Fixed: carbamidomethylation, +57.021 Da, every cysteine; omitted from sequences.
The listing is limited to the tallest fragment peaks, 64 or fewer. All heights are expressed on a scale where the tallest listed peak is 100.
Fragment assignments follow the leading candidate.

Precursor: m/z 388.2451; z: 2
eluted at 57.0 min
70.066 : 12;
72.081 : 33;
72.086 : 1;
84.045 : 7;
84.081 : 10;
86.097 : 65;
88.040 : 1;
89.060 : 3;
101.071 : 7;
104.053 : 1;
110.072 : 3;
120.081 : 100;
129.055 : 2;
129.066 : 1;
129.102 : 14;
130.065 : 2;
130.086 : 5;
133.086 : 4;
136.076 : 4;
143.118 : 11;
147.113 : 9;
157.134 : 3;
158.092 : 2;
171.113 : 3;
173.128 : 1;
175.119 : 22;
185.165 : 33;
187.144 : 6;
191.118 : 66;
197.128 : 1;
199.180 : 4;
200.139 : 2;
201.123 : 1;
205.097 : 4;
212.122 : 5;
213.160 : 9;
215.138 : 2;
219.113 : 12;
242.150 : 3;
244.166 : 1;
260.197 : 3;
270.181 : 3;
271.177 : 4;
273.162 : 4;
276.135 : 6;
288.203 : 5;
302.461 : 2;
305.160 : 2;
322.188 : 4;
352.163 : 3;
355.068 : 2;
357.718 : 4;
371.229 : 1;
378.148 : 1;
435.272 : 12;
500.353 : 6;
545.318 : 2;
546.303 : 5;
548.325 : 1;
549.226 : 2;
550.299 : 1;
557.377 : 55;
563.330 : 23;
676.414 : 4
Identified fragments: 175.119: y1+, 288.203: y2+, 500.353: y4+, 557.377: y5+, 219.113: b2+, 276.135: b3+, 158.092: y1-NH3+, 271.177: y2-NH3+, 191.118: a2+, 143.118: int GI-CO, 171.113: int GI, 185.165: int IV-CO, 205.097: int FG, 213.160: int IV, 270.181: int GIV, 72.081: imm. V, 86.097: imm. L/I, 120.081: imm. F
Plausible peptides:
1. AFGIVIR, leaning, 65%
Observed mass: 774.476 Da

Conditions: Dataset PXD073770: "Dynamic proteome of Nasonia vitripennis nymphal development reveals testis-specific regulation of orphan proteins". Organism: Nasonia vitripennis. The peptides come from proteins digested with trypsin. Spectra were acquired on Q Exactive HF.